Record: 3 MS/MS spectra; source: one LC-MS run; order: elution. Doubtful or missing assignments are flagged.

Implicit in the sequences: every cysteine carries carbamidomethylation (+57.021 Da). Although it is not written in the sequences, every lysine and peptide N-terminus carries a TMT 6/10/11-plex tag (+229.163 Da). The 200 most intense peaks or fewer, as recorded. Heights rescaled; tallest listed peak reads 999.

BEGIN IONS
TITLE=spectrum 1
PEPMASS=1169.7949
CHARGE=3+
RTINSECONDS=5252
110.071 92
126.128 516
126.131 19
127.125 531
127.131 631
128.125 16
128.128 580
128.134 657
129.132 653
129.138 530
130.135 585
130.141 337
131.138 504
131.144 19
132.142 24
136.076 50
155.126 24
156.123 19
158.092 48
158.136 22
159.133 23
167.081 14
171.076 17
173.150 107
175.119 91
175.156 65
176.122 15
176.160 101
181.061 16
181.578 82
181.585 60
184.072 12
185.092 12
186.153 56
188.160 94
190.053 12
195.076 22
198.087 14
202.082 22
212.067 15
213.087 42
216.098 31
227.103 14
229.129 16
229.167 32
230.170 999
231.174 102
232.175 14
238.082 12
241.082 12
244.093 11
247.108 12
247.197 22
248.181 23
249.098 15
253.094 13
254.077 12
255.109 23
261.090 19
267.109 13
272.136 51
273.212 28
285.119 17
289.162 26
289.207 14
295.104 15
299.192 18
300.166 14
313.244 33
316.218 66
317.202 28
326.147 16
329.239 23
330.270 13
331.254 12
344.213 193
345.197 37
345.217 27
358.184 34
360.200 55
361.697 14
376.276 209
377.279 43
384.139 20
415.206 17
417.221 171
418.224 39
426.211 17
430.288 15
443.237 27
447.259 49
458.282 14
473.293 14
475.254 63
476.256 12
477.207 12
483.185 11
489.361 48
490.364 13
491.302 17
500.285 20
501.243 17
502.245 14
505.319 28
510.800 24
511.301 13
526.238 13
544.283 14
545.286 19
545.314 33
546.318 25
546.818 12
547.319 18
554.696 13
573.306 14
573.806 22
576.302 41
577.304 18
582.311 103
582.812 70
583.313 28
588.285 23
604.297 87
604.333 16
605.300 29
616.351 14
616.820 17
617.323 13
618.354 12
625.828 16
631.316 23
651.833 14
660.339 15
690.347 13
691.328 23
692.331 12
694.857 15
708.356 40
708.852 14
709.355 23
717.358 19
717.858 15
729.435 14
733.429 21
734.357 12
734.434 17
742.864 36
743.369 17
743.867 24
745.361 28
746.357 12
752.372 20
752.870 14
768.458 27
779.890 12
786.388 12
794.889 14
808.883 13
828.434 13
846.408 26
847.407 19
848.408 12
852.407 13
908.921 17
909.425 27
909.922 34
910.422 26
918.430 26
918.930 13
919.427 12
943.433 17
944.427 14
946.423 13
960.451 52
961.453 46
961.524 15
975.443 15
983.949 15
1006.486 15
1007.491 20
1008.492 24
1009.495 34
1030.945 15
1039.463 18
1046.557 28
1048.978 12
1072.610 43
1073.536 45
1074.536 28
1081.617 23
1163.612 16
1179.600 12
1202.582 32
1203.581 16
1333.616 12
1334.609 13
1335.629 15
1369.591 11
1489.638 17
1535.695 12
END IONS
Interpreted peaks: no ion series assigned
Proposed sequence: unknown

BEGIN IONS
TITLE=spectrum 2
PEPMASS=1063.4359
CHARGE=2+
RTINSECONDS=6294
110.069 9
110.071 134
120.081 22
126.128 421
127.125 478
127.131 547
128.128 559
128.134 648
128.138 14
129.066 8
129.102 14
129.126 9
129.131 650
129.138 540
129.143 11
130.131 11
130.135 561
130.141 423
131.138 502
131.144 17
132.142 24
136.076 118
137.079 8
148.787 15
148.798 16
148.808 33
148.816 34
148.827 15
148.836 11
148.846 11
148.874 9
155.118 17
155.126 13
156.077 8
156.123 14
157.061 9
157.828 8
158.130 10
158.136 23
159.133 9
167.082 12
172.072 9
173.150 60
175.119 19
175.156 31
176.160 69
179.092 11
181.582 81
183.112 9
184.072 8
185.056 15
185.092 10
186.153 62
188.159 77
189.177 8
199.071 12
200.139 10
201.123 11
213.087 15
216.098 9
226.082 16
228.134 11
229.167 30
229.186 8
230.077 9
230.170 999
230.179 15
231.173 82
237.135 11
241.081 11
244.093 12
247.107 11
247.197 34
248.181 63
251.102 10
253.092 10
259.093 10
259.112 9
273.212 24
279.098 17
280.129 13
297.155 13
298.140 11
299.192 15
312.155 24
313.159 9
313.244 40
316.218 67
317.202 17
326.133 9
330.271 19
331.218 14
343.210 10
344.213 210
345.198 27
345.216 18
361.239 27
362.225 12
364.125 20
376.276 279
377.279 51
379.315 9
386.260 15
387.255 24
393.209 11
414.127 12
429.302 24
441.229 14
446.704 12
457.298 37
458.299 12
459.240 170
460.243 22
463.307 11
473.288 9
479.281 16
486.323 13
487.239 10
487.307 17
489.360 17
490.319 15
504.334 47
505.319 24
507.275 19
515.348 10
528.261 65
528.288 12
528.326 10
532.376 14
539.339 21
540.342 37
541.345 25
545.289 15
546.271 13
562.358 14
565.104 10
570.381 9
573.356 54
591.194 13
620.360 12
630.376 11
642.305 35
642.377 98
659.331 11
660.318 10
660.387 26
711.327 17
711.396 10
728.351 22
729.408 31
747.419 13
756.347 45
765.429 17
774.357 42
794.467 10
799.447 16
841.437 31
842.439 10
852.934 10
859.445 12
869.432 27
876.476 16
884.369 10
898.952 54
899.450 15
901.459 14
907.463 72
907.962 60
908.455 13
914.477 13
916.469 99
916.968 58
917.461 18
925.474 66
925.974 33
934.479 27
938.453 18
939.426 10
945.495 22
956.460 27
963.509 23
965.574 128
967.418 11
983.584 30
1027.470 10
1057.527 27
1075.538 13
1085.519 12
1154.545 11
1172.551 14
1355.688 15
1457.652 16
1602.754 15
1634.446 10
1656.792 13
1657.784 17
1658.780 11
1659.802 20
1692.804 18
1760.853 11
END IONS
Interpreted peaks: y1 +K (376.276); y2 +Q (504.334); b1 +N (344.213); b2 +D (459.240); b3 +S (546.271); b4 +N (660.318); b5 +N (774.357); y2-H2O (486.323); y2-NH3 (487.307); y3-H3PO4 (573.356); y4-H3PO4 (660.387); b2-H2O (441.229); b3-H2O (528.261); b4-H2O (642.305); b5-H2O (756.347); b6-H2O (869.432); b7-H3PO4 (956.460); a1 (316.218); immonium F (120.081); cleaved tag (230.170); reporter (126.128); reporter (127.125); reporter (127.131); reporter (128.128); reporter (128.134); reporter (128.138); reporter (129.126); reporter (129.131); reporter (129.138); reporter (129.143); reporter (130.131); reporter (130.135); reporter (130.141); reporter (131.138); reporter (131.144); reporter M+1 (132.142); cleaved tag M+1 (231.173); b1 M+1 (345.216); y1 M+1 (377.279); b2 M+1 (460.243)
Proposed sequence: NDSNNLS(+79.97)FS(+79.97)SS(+79.97)QK [less likely, 35%] or NDS(+79.97)NNLS(+79.97)FSSS(+79.97)QK [less likely, 25%] or NDS(+79.97)NNLSFS(+79.97)SS(+79.97)QK [less likely, 10%] or NDSNNLS(+79.97)FS(+79.97)S(+79.97)SQK [less likely, 5%] or something else [less likely, 25%]
The site of the modification is ambiguous.

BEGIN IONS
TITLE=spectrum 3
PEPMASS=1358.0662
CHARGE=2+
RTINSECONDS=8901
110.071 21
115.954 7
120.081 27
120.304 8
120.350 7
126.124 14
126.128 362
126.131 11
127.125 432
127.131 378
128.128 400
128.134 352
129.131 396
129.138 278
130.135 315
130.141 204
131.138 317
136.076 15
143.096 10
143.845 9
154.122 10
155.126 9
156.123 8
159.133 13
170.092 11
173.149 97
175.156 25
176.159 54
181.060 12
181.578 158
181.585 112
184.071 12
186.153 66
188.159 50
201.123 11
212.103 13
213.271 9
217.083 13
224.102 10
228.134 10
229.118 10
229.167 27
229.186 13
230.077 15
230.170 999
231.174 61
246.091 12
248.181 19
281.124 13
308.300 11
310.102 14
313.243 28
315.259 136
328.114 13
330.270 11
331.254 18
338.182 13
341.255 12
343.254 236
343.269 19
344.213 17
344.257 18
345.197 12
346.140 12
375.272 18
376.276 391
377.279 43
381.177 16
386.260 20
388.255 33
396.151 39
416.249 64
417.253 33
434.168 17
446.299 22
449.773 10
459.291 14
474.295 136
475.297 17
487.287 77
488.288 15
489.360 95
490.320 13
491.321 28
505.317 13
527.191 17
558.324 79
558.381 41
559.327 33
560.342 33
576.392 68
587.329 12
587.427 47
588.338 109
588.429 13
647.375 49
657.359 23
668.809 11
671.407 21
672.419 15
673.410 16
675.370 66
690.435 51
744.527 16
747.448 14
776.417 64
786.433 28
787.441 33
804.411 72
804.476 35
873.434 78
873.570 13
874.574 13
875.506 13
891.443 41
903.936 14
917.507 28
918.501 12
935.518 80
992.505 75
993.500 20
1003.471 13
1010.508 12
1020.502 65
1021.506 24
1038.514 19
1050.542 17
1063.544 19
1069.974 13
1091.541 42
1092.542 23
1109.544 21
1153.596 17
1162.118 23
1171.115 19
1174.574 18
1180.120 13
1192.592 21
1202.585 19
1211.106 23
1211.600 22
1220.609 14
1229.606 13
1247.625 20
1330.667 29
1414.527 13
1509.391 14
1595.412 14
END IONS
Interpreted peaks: no ion series assigned
Proposed sequence: unknown

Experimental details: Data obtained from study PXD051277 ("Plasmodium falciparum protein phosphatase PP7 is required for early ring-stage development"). Sample source (organism): Plasmodium falciparum 3D7. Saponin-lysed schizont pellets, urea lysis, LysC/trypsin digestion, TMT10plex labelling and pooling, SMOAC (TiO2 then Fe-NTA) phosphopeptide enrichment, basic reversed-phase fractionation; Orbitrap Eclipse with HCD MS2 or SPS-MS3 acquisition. Recorded for this sample: strain: 3D7 DiCre PP7-HA:loxP; material: schizonts (saponin-lysed parasite pellet); medium: RPMI 1640 with Albumax II in human erythrocytes; extract: SMOAC phosphopeptide enrichment, basic reversed-phase fractionation; tmt channels: vehicle (DMSO) vs rapamycin-induced PP7 disruption, 5 each; fraction: fraction 4. The enzyme used for digestion was trypsin. Instrument: Orbitrap Eclipse, HCD.